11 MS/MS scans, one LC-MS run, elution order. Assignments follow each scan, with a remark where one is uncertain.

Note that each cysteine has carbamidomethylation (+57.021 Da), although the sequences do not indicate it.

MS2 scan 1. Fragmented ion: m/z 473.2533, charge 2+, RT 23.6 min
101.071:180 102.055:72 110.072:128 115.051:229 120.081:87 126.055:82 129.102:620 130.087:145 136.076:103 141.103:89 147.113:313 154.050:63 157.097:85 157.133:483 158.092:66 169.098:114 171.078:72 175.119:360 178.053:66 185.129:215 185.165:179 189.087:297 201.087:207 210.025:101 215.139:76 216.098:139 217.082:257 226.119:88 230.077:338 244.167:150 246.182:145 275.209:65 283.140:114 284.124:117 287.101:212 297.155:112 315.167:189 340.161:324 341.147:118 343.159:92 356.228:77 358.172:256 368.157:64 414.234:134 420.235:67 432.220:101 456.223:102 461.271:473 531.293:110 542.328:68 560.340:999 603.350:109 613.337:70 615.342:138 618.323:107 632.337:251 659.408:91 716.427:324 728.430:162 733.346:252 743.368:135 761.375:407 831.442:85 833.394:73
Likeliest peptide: GGDGVVSQVK, probability 99%
Theoretical neutral mass: 944.4927 Da | Bond coverage: 7 of 9 | Residues whose order the peaks leave open: S7-Q8
Labelled peaks:
147.113 → y1 +K
246.182 → y2 +V
461.271 → y4 +SQ
560.340 → y5 +V
659.408 → y6 +V
716.427 → y7 +G
115.051 → b2 +GG
230.077 → b3 +D
287.101 → b4 +G
129.102 → y1-H2O
130.087 → y1-NH3
356.228 → y3-H2O
542.328 → y5-H2O
368.157 → b5-H2O
297.155 → internal-VSQ-H2O
315.167 → internal-VSQ
414.234 → internal-VVSQ
101.071 → imm Q

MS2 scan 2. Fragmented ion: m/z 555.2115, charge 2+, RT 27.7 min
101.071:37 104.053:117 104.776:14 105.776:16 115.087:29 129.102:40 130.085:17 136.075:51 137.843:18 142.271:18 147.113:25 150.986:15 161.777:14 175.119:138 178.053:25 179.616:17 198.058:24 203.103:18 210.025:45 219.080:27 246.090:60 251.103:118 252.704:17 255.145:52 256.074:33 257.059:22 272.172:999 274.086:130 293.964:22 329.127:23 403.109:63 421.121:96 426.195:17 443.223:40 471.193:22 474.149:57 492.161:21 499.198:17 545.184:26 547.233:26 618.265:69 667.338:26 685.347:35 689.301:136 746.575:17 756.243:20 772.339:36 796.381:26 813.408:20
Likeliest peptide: [+27.9949]-NMM[+15.9949]AACDPR, probability 80%
Labelled peaks:
175.119 → y1 +R
272.172 → y2 +P
547.233 → y4 +CD
618.265 → y5 +A
689.301 → y6 +A
274.086 → b2 +[+27.9949]-NM
421.121 → b3 +M[+15.9949]
492.161 → b4 +A
255.145 → y2-NH3
772.339 → y7-CH4SO
256.074 → b2-H2O
257.059 → b2-NH3
403.109 → b3-H2O
474.149 → b4-H2O
499.198 → b5-CH4SO
545.184 → b5-H2O
246.090 → a2
219.080 → internal-M[+15.9949]A
104.053 → imm M

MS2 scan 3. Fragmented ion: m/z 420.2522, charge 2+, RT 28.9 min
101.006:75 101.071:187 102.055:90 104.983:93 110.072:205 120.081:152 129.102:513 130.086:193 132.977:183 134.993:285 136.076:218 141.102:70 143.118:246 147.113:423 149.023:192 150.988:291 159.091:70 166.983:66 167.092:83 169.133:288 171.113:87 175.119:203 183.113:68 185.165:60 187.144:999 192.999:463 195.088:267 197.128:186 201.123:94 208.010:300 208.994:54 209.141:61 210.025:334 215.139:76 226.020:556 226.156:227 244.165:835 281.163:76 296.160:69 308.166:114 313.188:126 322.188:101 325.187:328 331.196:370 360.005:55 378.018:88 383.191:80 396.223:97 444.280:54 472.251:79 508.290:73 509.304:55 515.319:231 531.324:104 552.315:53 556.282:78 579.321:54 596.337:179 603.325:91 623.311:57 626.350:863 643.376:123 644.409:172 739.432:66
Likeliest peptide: T[-18.0106]LQAISPK, probability 90%
Theoretical neutral mass: 838.4913 Da | Bond coverage: 6 of 7 | Residues whose order the peaks leave open: T1-L2
Labelled peaks:
147.113 → y1 +K
244.165 → y2 +P
331.196 → y3 +S
444.280 → y4 +I
515.319 → y5 +A
643.376 → y6 +Q
322.188 → y6^2
197.128 → b2 +T[-18.0106]L
325.187 → b3 +Q
396.223 → b4 +A
509.304 → b5 +I
596.337 → b6 +S
129.102 → y1-H2O
130.086 → y1-NH3
226.156 → y2-H2O
313.188 → y3-H2O
626.350 → y6-NH3
739.432 → y7-NH3
579.321 → b6-NH3
169.133 → a2
101.071 → imm Q

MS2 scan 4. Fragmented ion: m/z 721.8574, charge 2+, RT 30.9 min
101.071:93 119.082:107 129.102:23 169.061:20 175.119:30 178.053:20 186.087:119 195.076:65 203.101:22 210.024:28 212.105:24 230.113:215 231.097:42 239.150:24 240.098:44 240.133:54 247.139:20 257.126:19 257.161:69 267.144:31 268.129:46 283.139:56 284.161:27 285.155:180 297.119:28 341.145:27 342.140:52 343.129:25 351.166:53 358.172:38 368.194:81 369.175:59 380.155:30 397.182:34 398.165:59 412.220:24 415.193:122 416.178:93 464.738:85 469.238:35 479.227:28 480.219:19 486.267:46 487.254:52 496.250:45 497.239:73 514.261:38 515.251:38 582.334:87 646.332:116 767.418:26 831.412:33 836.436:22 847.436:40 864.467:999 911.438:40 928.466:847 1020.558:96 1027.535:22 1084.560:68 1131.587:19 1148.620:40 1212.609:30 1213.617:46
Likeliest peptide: TQQGVPGQPM[+15.9949]NLR as its M+1 isotope, probability 90%
Theoretical neutral mass: 1440.7143 Da | Bond coverage: 7 of 12 | Residues whose order the peaks leave open: T1-Q2, G7-Q8, P9-L12
Labelled peaks:
175.119 → y1 +R
646.332 → y5
831.412 → y7 +GQ
928.466 → y8 +P
464.738 → y8^2
1027.535 → y9 +V
1084.560 → y10 +G
1212.609 → y11 +Q
230.113 → b2 +TQ
358.172 → b3 +Q
415.193 → b4 +G
514.261 → b5 +V
582.334 → y5-CH4SO
767.418 → y7-CH4SO
864.467 → y8-CH4SO
911.438 → y8-NH3
1020.558 → y10-CH4SO
1148.620 → y11-CH4SO
212.105 → b2-H2O
341.145 → b3-NH3
397.182 → b4-H2O
398.165 → b4-NH3
496.250 → b5-H2O
497.239 → b5-NH3
486.267 → a5
283.139 → internal-PGQ
285.155 → internal-QGV
101.071 → imm Q
1213.617 → y11 13C

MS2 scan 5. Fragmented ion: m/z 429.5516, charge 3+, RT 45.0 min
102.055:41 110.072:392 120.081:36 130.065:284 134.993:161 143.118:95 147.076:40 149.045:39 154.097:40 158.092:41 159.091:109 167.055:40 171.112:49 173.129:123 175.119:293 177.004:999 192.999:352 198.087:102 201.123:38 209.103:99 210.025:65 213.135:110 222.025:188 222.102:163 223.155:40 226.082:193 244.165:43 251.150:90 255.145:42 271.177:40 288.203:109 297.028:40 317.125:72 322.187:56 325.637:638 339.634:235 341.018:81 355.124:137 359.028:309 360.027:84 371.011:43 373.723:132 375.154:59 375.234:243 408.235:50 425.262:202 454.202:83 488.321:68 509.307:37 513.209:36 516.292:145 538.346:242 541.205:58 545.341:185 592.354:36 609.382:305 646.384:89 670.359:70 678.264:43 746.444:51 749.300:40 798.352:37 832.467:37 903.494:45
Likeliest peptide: QD[-18.0106]EWHALHLR, probability 65%; or QDE[-18.0106]WHALHLR, probability 20%
Same sequence; the site is what is uncertain.
Labelled peaks, assuming the first:
175.119 → y1 +R
288.203 → y2 +L
425.262 → y3 +H
213.135 → y3^2
538.346 → y4 +L
609.382 → y5 +A
746.444 → y6 +H
373.723 → y6^2
226.082 → b2 +QD[-18.0106]
355.124 → b3 +E
541.205 → b4 +W
678.264 → b5 +H
339.634 → b5^2
749.300 → b6 +A
375.154 → b6^2
158.092 → y1-NH3
271.177 → y2-NH3
408.235 → y3-NH3
592.354 → y5-NH3
198.087 → a2
513.209 → a4
322.187 → internal-HAL
102.055 → imm E
110.072 → imm H
159.091 → imm W

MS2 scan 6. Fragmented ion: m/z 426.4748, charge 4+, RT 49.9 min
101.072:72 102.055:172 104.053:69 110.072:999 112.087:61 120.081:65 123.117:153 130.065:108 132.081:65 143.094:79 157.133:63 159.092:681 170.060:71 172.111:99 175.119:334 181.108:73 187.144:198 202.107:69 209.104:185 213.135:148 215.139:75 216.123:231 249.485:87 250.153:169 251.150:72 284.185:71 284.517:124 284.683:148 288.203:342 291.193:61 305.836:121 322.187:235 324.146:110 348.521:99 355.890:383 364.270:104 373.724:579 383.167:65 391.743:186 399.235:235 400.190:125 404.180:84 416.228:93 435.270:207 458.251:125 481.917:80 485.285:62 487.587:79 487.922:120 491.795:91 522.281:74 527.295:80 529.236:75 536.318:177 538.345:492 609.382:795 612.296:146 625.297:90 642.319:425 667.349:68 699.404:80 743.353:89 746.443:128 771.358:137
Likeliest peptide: [+27.9949]-TIRQDEWHALHLR, probability 70%
Labelled peaks:
175.119 → y1 +R
288.203 → y2 +L
213.135 → y3^2 +H
538.345 → y4 +L
609.382 → y5 +A
746.443 → y6 +H
373.724 → y6^2
249.485 → y6^3
487.587 → y11^3
399.235 → b3 +[+27.9949]-TIR
527.295 → b4 +Q
642.319 → b5 +D
771.358 → b6 +E
458.251 → y7-NH3^2
522.281 → y8-H2O^2
625.297 → b5-NH3
102.055 → a1
215.139 → a2
181.108 → internal-HA-CO
209.104 → internal-HA
251.150 → internal-LH
322.187 → internal-HAL
324.146 → internal-WH
435.270 → internal-ALHL
529.236 → internal-RQDE
101.072 → imm Q
110.072 → imm H
112.087 → imm R-NH3
159.092 → imm W
487.922 → y11^3 13C

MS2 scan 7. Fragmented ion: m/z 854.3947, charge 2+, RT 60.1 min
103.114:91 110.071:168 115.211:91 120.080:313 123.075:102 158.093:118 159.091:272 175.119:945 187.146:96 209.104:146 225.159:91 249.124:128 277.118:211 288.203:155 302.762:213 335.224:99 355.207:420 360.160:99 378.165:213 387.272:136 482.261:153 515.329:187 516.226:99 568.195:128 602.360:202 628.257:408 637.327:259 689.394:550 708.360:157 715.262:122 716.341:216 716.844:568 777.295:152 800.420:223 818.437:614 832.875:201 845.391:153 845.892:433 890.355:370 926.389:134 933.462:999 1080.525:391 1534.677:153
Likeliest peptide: FETIDFDESSGAVLR plus a sodium ion in place of a proton (+21.982 Da), site not determined, probability 90%
Labelled peaks:
175.119 → y1 +R
288.203 → y2 +L
387.272 → y3 +V
515.329 → y5 +GA
602.360 → y6 +S
689.394 → y7 +S
818.437 → y8 +E
933.462 → y9 +D
1080.525 → y10 +F
716.341 → y13^2 +TID[+21.9819]
277.118 → b2 +FE
378.165 → b3 +T
628.257 → b5 +ID[+21.9819]
890.355 → b7 +FD
158.093 → y1-NH3
800.420 → y8-H2O
249.124 → a2
845.391 → p-H2O^2
120.080 → imm F

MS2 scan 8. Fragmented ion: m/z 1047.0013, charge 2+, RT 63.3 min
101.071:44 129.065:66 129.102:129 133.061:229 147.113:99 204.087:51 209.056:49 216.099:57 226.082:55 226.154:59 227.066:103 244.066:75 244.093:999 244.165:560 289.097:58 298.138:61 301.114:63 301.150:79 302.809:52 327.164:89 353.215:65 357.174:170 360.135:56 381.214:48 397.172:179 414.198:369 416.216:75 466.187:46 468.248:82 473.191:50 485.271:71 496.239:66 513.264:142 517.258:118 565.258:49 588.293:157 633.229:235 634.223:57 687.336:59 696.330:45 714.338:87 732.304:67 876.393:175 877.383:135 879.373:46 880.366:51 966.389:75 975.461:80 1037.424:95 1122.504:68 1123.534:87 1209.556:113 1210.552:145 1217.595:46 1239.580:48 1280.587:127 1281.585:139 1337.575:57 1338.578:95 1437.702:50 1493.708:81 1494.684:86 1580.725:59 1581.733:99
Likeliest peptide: DQIGVSGGVASFVCQATGDPK, probability 99%
Theoretical neutral mass: 2091.9895 Da | Bond coverage: 16 of 20 | Residues whose order the peaks leave open: D1-Q2, C14-Q15, G18-D19
Labelled peaks:
147.113 → y1 +K
244.165 → y2 +P
416.216 → y4 +GD
517.258 → y5 +T
588.293 → y6 +A
876.393 → y8 +CQ
975.461 → y9 +V
1122.504 → y10 +F
1209.556 → y11 +S
1280.587 → y12 +A
1493.708 → y15 +GGV
1580.725 → y16 +S
244.093 → b2 +DQ
357.174 → b3 +I
414.198 → b4 +G
513.264 → b5 +V
714.338 → b8 +SGG
1217.595 → b13
129.102 → y1-H2O
226.154 → y2-H2O
226.082 → b2-H2O
227.066 → b2-NH3
397.172 → b4-NH3
496.239 → b5-NH3
696.330 → b8-H2O
216.099 → a2
485.271 → a5
289.097 → internal-CQ
301.150 → internal-QAT
360.135 → internal-CQA
101.071 → imm Q
1210.552 → y11 13C
1281.585 → y12 13C
1581.733 → y16 13C

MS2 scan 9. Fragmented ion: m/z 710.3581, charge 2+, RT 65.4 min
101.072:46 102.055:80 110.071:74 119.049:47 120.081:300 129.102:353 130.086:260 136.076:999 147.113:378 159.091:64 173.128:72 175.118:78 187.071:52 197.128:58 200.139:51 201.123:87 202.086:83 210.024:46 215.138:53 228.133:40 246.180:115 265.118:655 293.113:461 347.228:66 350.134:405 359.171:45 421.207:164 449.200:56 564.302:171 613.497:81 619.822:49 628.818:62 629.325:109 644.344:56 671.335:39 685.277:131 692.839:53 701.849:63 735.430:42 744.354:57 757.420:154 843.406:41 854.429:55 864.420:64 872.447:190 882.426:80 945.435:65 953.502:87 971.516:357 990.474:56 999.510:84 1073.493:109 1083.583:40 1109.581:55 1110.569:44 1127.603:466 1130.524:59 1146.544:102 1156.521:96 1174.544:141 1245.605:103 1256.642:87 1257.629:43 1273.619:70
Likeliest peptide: YEGVVDIFQTVK, carrying a sodium ion in place of a proton (+21.982 Da) at an undetermined site, probability 90%
Labelled peaks:
147.113 → y1 +K
246.180 → y2 +V
347.228 → y3 +T
735.430 → y6 +IFQ
872.447 → y7 +D[+21.9819]
971.516 → y8 +V
1127.603 → y10 +GV
564.302 → y10^2
1256.642 → y11 +E
628.818 → y11^2
293.113 → b2 +YE
350.134 → b3 +G
449.200 → b4 +V
685.277 → b6 +VD[+21.9819]
945.435 → b8 +IF
1073.493 → b9 +Q
1174.544 → b10 +T
1273.619 → b11 +V
129.102 → y1-H2O
130.086 → y1-NH3
854.429 → y7-H2O
953.502 → y8-H2O
1109.581 → y10-H2O
1110.569 → y10-NH3
619.822 → y11-H2O^2
1156.521 → b10-H2O
265.118 → a2
421.207 → a4
1146.544 → a10
1245.605 → a11
701.849 → p-NH3^2
173.128 → internal-TV-CO
187.071 → internal-EG
201.123 → internal-TV
101.072 → imm Q
102.055 → imm E
120.081 → imm F
136.076 → imm Y

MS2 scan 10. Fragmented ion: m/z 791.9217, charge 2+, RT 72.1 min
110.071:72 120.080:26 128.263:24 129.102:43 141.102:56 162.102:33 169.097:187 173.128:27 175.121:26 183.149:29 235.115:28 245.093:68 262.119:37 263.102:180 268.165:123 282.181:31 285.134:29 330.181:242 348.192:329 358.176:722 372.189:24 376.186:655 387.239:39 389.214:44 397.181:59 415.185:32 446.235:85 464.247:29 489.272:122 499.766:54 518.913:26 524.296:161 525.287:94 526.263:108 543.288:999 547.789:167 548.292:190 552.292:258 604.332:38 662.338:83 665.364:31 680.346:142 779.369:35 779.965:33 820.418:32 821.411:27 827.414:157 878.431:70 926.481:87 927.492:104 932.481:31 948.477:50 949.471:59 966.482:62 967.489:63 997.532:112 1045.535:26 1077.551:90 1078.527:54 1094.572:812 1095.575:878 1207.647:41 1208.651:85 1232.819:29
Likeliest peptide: [+27.9949]-FSILPAVFHPGNQK, probability 80%; or FS[+27.9949]ILPAVFHPGNQK, probability 5%
Same sequence; the site is what is uncertain.
Labelled peaks, assuming the first:
389.214 → y3 +NQK
446.235 → y4 +G
543.288 → y5 +P
680.346 → y6 +H
827.414 → y7 +F
926.481 → y8 +V
1094.572 → y10 +PA
547.789 → y10^2
1207.647 → y11 +L
604.332 → y11^2
263.102 → b2 +[+27.9949]-FS
376.186 → b3 +I
489.272 → b4 +L
129.102 → y1-H2O
372.189 → y3-NH3
526.263 → y5-NH3
1077.551 → y10-NH3
245.093 → b2-H2O
358.176 → b3-H2O
348.192 → a3
141.102 → internal-PA-CO
169.097 → internal-PA
268.165 → internal-PAV
282.181 → internal-LPA
285.134 → internal-FH
397.181 → internal-PGNQ
552.292 → internal-PAVFH
110.071 → imm H
120.080 → imm F
548.292 → y10^2 13C
1095.575 → y10 13C

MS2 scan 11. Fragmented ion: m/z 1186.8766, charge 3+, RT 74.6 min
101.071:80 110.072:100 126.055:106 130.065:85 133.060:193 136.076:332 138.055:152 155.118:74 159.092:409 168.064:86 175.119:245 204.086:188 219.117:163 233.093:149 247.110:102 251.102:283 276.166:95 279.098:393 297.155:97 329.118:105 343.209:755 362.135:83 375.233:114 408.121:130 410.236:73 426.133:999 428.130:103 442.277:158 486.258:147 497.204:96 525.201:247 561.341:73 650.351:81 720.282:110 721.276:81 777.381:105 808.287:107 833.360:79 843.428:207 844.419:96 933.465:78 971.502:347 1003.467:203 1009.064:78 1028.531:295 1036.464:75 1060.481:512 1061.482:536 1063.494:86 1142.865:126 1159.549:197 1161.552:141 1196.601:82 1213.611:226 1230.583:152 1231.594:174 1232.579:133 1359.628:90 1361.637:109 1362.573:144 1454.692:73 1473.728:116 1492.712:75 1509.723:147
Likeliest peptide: N[+0.9840]YM[+15.9949]VQTEDQYSFIHEALLEAVGCGNTEVPAR, probability 90%
Theoretical neutral mass: 3557.6079 Da | Bond coverage: 12 of 30 | Residues whose order the peaks leave open: N1-Y2, Q5-L18, G24-E27, P29-A30
Labelled peaks:
175.119 → y1 +R
343.209 → y3 +PA
442.277 → y4 +V
843.428 → y8
1003.467 → y9 +C
1060.481 → y10 +G
1159.549 → y11 +V
1230.583 → y12 +A
1359.628 → y13 +E
279.098 → b2 +N[+0.9840]Y
426.133 → b3 +M[+15.9949]
525.201 → b4 +V
1454.692 → y14-H2O
362.135 → b3-CH4SO
408.121 → b3-H2O
251.102 → a2
497.204 → a4
219.117 → internal-M[+15.9949]V-CO
247.110 → internal-M[+15.9949]V
101.071 → imm Q
110.072 → imm H
136.076 → imm Y
1061.482 → y10 13C
1231.594 → y12 13C

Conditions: Species listed for the study: Mus musculus and Rattus norvegicus. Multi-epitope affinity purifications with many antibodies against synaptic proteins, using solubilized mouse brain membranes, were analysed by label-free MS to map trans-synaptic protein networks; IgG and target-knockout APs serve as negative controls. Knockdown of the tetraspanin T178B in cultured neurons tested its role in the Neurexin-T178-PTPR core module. Proteolytic enzyme: trypsin.